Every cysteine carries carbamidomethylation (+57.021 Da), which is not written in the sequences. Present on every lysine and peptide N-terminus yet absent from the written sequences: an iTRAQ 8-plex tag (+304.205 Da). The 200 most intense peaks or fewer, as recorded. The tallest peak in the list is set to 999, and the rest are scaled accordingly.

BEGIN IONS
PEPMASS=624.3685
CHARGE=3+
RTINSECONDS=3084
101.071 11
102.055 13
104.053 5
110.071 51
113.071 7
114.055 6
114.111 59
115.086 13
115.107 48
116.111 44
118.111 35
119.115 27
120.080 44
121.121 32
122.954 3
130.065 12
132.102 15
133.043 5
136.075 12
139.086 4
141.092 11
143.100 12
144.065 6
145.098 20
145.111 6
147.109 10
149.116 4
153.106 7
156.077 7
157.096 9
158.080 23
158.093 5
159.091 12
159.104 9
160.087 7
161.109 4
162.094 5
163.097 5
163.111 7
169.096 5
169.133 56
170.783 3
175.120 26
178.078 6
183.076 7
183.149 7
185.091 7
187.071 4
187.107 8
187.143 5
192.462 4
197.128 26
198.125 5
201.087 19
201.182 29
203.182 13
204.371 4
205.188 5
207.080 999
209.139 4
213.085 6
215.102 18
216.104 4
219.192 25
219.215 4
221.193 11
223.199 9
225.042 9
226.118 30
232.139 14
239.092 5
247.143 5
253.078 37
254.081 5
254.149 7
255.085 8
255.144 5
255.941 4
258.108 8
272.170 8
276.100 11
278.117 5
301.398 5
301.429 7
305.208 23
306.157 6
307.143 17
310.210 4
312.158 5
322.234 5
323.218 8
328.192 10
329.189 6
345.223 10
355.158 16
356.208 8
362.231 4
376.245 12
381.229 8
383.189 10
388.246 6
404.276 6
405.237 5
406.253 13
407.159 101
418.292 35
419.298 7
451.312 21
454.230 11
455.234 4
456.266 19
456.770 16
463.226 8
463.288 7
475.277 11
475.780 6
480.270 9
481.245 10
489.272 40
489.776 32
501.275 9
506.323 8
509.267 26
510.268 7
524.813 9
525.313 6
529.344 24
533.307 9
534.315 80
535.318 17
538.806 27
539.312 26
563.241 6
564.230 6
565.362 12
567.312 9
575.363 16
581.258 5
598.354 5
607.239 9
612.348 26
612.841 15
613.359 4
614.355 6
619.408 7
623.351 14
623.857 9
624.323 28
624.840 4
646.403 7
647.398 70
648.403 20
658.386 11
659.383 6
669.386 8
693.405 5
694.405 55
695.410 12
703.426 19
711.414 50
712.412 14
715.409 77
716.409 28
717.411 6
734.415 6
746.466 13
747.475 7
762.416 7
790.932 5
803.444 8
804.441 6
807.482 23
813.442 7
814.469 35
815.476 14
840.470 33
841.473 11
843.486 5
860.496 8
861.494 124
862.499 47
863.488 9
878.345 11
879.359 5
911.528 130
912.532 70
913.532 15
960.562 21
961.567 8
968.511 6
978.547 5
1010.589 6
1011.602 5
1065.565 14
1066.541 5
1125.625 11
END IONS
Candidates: {"TGAIVDVPVGEAILGR": "99%"}
Modified residues: only the fixed ones
Calculated mass: 1870.0831 Da
Share of listed intensity explained: 31%
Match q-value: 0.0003
Measured neutral mass: 1870.084 Da
Annotated peaks:
* 102.055 = imm E
* 114.111 = reporter
* 115.107 = reporter
* 116.111 = reporter
* 118.111 = reporter
* 119.115 = reporter
* 121.121 = reporter
* 158.093 = y1-NH3
* 175.120 = y1
* 232.139 = y2
* 254.149 = internal PVG
* 258.108 = internal GEA
* 328.192 = y3-NH3
* 345.223 = y3
* 383.189 = internal PVGE
* 406.253 = b1
* 454.230 = internal PVGEA
* 455.234 = internal PVGEA iso1
* 456.266 = y9++
* 456.770 = y9++ iso1
* 506.323 = a3
* 529.344 = y5
* 534.315 = b3
* 535.318 = b3 iso1
* 567.312 = internal PVGEAI
* 612.841 = y12++
* 619.408 = a4
* 647.398 = b4
* 648.403 = b4 iso1
* 658.386 = y6
* 669.386 = y13++
* 715.409 = y7
* 716.409 = y7 iso1
* 717.411 = y7 iso2
* 746.466 = b5
* 747.475 = b5 iso1
* 814.469 = y8
* 815.476 = y8 iso1
* 843.486 = b6-H2O
* 861.494 = b6
* 862.499 = b6 iso1
* 911.528 = y9
* 912.532 = y9 iso1
* 913.532 = y9 iso2
* 960.562 = b7
* 961.567 = b7 iso1
* 1010.589 = y10
* 1125.625 = y11

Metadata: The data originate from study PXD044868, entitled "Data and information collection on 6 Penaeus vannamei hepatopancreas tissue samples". Sample: Penaeus vannamei. Experimental condition: material: hepatopancreas; treatment: white spot syndrome virus infection; time: 12 h post infection. Enzymatic digestion was performed using trypsin. Instrument: Q Exactive HF.